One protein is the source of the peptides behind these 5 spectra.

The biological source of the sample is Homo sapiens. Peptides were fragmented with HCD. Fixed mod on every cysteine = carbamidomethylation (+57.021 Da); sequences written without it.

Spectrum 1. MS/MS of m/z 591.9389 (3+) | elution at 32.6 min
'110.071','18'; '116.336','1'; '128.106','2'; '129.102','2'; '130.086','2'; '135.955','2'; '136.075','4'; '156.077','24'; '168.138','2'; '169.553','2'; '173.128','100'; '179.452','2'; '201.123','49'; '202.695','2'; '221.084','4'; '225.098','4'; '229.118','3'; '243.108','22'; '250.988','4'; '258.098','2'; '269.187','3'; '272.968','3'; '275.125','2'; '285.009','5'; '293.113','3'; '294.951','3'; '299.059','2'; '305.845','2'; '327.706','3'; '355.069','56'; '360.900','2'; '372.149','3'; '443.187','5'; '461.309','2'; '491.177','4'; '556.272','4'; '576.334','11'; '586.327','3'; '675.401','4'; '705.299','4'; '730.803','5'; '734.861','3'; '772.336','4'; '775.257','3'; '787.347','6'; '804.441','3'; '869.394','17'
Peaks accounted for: a2 = 173.128 | b2 = 201.123 | y1 = 156.077 | y2 = 243.108 | imm(H) = 110.071 | y8 = 869.394 | y14++ = 787.347 | y13++ = 730.803 | y4 = 443.187 | y5 = 556.272 | y2-H2O = 225.098 | y3 = 372.149 | int(LD) = 229.118 | int(HH) = 275.125
Peptide call: SLLDSDHHPSEIAESH (99%)

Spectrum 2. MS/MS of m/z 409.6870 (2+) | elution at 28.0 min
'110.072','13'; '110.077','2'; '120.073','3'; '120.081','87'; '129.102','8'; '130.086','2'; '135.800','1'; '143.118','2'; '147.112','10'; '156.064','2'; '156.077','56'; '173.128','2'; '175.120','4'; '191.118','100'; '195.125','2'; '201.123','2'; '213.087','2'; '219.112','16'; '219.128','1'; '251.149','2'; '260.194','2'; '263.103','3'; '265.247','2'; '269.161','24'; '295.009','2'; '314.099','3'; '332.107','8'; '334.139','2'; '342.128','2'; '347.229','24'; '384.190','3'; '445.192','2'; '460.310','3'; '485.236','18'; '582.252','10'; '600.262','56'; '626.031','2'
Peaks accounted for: a2 = 191.118 | imm(F) = 120.081 | y5 = 600.262 | y1 = 156.077 | y2 = 269.161 | y4 = 485.236 | b2 = 219.112 | imm(H) = 110.072 | y5-H2O = 582.252 | int(DTD) = 332.107 | int(FD) = 263.103 | y3 = 384.190 | int(DTD-H2O) = 314.099 | b3 = 334.139 | int(DTDI) = 445.192 | y2-H2O = 251.149
Peptide call: AFDTDIH (98%)

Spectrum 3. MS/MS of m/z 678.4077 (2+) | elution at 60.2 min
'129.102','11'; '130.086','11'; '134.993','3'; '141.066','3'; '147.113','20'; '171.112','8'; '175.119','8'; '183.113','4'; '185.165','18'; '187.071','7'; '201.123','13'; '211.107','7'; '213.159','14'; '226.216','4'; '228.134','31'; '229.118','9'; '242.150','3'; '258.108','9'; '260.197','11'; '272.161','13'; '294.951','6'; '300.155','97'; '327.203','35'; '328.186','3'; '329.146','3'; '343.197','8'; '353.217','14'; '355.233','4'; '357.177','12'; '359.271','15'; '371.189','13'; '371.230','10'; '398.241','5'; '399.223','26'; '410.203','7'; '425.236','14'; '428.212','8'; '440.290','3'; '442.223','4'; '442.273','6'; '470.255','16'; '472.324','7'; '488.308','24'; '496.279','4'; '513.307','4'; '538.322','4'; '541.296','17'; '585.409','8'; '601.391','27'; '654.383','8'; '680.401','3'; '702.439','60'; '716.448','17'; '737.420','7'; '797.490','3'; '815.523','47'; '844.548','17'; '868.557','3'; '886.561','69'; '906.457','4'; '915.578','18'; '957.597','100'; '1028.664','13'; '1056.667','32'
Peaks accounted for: y9 = 957.597 | b3 = 300.155 | y8 = 886.561 | y6 = 702.439 | y7 = 815.523 | y10 = 1056.667 | y5 = 601.391 | b4 = 399.223 | y4 = 488.308 | y1 = 147.113 | int(IV-CO) = 185.165 | b6 = 541.296 | b5 = 470.255 | int(IV) = 213.159 | int(DI-CO) = 201.123 | a3 = 272.161 | y1-H2O = 129.102 | y2 = 260.197 | y1-NH3 = 130.086 | a4 = 371.230 | int(DI) = 229.118 | int(VA) = 171.112 | b7 = 654.383 | b2 = 187.071 | b8-H2O = 737.420 | int(IVAA) = 355.233 | y8-H2O = 868.557 | int(VAA) = 242.150 | int(DIV) = 328.186
Peptide call: ADIVAALTLEVLK (99%)

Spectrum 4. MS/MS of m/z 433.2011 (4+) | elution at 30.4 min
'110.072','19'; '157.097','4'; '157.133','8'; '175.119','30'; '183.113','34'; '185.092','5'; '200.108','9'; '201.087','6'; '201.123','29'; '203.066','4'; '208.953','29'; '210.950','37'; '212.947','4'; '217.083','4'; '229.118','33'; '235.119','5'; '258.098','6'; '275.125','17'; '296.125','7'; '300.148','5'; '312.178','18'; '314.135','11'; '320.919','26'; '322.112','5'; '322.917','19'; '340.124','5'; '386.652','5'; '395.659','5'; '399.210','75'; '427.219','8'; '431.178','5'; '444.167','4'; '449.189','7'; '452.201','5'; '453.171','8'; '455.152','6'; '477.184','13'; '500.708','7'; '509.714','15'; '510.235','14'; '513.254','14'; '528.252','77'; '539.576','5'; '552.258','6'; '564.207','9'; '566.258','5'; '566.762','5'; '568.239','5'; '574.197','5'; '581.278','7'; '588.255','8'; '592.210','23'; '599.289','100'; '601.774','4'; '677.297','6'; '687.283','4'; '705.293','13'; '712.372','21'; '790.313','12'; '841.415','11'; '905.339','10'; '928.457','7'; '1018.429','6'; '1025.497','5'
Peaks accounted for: y5 = 599.289 | y4 = 528.252 | y3 = 399.210 | b2 = 229.118 | y1 = 175.119 | a2 = 201.123 | y6 = 712.372 | imm(H) = 110.072 | y2 = 312.178 | int(HH) = 275.125 | b9++ = 509.714 | y4-H2O = 510.235 | y9++ = 513.254 | int(SDHH) = 477.184 | b6 = 705.293 | y7 = 841.415 | int(PSE) = 314.135 | y3++ = 200.108 | int(PSEI) = 427.219 | int(PSE-H2O) = 296.125 | y8 = 928.457 | b9-H2O++ = 500.708 | y5-H2O = 581.278 | a6 = 677.297 | int(DSDH) = 455.152 | b9 = 1018.429 | int(AE) = 201.087 | b4 = 431.178 | y9 = 1025.497 | int(HP) = 235.119 | int(PS) = 185.092 | y5++ = 300.148 | y14+++ = 539.576 | b5 = 568.239 | b10++ iso1 = 566.762 | int(SDH) = 340.124 | b10++ = 566.258 | int(SDH-H2O) = 322.112 | b11++ = 601.774 | int(SE) = 217.083 | int(PS-CO) = 157.097 | int(DS) = 203.066 | b6-H2O = 687.283
Peptide call: LDSDHHPSEIAESHR (99%)

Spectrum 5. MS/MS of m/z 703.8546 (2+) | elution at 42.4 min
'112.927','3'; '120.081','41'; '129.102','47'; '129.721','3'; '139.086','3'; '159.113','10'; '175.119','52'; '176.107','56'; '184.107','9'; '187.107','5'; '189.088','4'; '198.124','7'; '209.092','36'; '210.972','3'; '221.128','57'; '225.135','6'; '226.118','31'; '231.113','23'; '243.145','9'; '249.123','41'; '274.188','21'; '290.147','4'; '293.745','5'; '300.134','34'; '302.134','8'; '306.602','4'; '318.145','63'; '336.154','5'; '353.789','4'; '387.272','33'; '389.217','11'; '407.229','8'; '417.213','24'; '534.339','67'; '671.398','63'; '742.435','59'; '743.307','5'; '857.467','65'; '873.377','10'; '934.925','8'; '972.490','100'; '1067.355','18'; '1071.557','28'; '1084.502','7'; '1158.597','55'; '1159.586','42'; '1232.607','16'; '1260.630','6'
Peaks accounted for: y8 = 972.490 | y4 = 534.339 | y7 = 857.467 | b3-H2O = 318.145 | y5 = 671.398 | y6 = 742.435 | a2 = 221.128 | y10 = 1158.597 | y1 = 175.119 | b2 = 249.123 | imm(F) = 120.081 | y3 = 387.272 | y9 = 1071.557 | b4-H2O = 417.213 | b2-H2O = 231.113 | y2 = 274.188 | b8 = 873.377 | int(SV-CO) = 159.113 | int(SVD) = 302.134 | b3 = 336.154 | int(SV) = 187.107 | int(TS) = 189.088
Peptide call: FTSVDDAHFLVR (99%)

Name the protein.
Histidine ammonia-lyase (HAL, P42357).

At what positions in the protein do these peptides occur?
FTSVDDAHFLVR (45-56), ADIVAALTLEVLK (330-342), AFDTDIH (347-353), SLLDSDHHPSEIAESH (370-385), LDSDHHPSEIAESHR (372-386).

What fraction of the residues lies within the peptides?
49/657 residues (7%).